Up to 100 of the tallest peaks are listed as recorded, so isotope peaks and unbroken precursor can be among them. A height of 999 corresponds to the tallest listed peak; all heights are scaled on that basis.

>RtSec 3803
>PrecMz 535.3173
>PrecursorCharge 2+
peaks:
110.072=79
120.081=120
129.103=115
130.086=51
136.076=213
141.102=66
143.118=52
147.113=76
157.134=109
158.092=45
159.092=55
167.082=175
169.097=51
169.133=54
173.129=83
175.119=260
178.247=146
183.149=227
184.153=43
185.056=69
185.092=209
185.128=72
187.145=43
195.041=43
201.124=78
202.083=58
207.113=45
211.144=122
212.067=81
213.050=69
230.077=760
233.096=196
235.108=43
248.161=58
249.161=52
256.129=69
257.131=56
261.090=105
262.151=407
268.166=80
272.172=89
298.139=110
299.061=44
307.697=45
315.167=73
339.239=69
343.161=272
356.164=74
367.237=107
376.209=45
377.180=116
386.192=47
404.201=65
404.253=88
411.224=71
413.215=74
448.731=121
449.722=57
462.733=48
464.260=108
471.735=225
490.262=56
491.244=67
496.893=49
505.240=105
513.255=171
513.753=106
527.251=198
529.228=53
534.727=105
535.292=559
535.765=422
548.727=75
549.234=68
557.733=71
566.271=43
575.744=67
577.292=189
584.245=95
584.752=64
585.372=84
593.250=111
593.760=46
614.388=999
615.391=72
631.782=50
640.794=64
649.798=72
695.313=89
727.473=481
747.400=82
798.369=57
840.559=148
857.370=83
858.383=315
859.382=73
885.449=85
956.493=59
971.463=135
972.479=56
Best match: DNILPLGVTK
Est. probability: 0.99
Modified residues: none | Calculated monoisotopic mass: 1068.6179 Da | Precursor error: +2.0 ppm | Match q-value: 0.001 | Neutral mass: 1068.620 Da
Explained peaks: 147.113 -> y1, 248.161 -> y2, 404.253 -> y4, 614.388 -> y6, 307.697 -> y6++, 727.473 -> y7, 840.559 -> y8, 230.077 -> b2, 343.161 -> b3, 129.103 -> y1-H2O, 130.086 -> y1-NH3, 212.067 -> b2-H2O, 213.050 -> b2-NH3, 202.083 -> a2, 315.167 -> a3, 268.166 -> internal-PLG, 367.237 -> internal-PLGV, 615.391 -> y6 iso1

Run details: The analysed material came from Moorella thermoacetica ATCC 39073. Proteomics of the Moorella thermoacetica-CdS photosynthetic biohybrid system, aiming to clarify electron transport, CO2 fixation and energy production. The sample: strain: ATCC 39073. Digested with trypsin. The peptide ions were fragmented by HCD; the mass spectrometer was Orbitrap Fusion Lumos.